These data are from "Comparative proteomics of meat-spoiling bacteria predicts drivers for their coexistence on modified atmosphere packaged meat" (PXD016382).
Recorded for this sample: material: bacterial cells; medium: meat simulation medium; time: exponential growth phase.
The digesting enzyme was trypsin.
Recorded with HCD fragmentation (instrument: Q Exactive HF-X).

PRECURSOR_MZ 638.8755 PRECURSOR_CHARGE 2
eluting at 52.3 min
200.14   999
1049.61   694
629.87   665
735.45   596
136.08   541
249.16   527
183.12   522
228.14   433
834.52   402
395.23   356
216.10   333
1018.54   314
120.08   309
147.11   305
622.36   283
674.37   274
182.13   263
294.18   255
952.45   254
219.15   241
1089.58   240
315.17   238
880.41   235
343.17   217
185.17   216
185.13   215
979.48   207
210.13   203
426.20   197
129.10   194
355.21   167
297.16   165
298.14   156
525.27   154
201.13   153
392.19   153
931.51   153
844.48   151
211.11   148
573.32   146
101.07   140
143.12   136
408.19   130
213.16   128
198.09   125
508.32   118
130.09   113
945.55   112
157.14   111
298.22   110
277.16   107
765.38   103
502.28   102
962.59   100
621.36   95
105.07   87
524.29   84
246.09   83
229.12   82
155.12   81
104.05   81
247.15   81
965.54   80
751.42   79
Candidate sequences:
1. QVSQVLNITFK, probability 99%
Theoretical neutral mass: 1275.7187 Da
Error: +13.9 ppm
Bond coverage: 9 of 10
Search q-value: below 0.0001
Observed mass: 1275.736 Da
Residues the ladder does not order: Q1-V2
Fragment annotation: 101.07 [a(1)], 120.08 [imm F], 129.10 [y(1)-H2O], 130.09 [y(1)-NH3], 147.11 [y(1)], 185.17 [int(VL-CO)], 198.09 [int(SQ-H2O)], 200.14 [a(2)], 210.13 [b(2)-H2O], 211.11 [b(2)-NH3], 213.16 [int(VL)], 216.10 [int(SQ)], 228.14 [b(2)], 277.16 [y(2)-NH3], 294.18 [y(2)], 297.16 [b(3)-H2O], 298.14 [b(3)-NH3], 315.17 [b(3)], 395.23 [y(3)], 426.20 [b(4)-NH3], 508.32 [y(4)], 524.29 [b(5)-H2O], 525.27 [b(5)-NH3], 622.36 [y(5)], 629.87 [precursor-H2O 2+], 735.45 [y(6)], 751.42 [b(7)-H2O], 834.52 [y(7)], 945.55 [y(8)-NH3], 962.59 [y(8)], 1049.61 [y(9)]